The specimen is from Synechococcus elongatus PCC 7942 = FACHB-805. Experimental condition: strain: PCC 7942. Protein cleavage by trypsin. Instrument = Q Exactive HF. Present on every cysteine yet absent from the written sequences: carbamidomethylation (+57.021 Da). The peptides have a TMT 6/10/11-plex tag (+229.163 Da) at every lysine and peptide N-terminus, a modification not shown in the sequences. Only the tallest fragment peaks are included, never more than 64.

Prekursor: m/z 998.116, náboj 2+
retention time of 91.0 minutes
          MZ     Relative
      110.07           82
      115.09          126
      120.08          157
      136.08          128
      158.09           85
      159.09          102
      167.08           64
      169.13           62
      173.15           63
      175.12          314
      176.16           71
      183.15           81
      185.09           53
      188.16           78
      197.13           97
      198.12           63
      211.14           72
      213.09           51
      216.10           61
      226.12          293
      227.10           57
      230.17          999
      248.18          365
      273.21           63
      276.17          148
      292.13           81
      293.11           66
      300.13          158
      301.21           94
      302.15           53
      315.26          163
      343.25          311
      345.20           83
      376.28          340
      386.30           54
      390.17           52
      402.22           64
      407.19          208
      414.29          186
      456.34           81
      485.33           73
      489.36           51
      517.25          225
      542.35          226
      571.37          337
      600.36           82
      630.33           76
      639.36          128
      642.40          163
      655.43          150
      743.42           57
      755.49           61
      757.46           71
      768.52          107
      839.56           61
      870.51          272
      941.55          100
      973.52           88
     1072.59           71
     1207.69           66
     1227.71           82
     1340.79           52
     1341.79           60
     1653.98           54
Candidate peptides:
1) LAQLLAAQSIPVLATTR (confidence 99%)
Modified residues: only the fixed ones
Theoretical neutral mass: 1994.2091 Da
Explained intensity: 36%
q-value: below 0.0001
Protein match: NAD-dependent epimerase/dehydratase domain-containing protein (Synpcc7942_0222, Q31RR5)
Protein positions: 15-31
Protein's organism: Synechococcus elongatus
Precursor neutral mass: 1994.217 Da
Assigned peaks:
- 175.12: y1
- 276.17: y2
- 757.46: y7
- 1227.71: y12
- 1340.79: y13
- 343.25: b1
- 414.29: b2
- 542.35: b3
- 655.43: b4
- 768.52: b5
- 839.56: b6
- 158.09: y1-NH3
- 315.26: a1
- 386.30: a2
- 230.17: whole tag
- 1341.79: y13 M+1